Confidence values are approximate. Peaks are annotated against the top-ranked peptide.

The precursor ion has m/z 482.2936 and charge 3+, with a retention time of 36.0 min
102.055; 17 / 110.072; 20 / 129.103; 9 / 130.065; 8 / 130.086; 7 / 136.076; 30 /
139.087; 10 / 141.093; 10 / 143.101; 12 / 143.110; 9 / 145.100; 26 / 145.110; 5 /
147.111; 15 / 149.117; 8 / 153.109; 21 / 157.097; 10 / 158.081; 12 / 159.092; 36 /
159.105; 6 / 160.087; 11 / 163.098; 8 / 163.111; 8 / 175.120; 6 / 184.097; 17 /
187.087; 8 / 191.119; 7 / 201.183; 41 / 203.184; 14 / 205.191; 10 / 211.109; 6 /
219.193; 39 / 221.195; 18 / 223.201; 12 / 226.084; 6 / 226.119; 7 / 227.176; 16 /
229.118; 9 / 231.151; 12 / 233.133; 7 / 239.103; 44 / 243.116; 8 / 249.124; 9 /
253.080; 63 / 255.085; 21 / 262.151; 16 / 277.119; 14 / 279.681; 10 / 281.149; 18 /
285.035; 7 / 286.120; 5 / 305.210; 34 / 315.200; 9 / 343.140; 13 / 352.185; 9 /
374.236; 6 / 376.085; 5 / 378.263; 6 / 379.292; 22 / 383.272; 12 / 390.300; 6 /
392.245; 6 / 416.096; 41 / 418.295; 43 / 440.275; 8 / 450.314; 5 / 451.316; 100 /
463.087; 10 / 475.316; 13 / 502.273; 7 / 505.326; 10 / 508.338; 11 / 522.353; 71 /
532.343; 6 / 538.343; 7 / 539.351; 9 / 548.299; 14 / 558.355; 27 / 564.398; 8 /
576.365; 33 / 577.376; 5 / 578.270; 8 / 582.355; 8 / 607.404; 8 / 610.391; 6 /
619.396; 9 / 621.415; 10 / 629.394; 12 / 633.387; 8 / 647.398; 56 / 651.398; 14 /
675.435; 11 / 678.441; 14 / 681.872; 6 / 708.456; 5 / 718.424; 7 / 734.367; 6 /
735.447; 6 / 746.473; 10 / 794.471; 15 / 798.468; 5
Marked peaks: 451.316 -> y1 +K(itraq8); 522.353 -> y2 +A; 651.398 -> y3 +E; 798.468 -> y4 +F; 418.295 -> b1 +(itraq8)-I; 475.316 -> b2 +G; 576.365 -> b3 +T; 647.398 -> b4 +A; 794.471 -> b5 +F; 505.326 -> y2-NH3; 633.387 -> y3-H2O; 558.355 -> b3-H2O; 629.394 -> b4-H2O; 390.300 -> a1; 102.055 -> imm(E); 305.210 -> tag ion
Proposed peptide: (itraq8)-IGTAFEAK(itraq8) [near certain]
Molecular formula: C52[13C]14H109N15[15N]2O18 | Monoisotopic mass: 1443.8547 Da | Mass error: +3.0 ppm | Explained intensity: 30% | Bonds covered: 7 of 7 | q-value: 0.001 | Species: Penaeus vannamei | Observed mass: 1443.859 Da | Residues whose order the peaks leave open: none

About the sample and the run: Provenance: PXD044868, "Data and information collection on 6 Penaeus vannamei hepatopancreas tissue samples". Organism: Penaeus vannamei. Conditions of this sample: material: hepatopancreas; treatment: white spot syndrome virus infection; time: 12 h post infection. Digestion of the proteins employed trypsin. Measured on Q Exactive HF.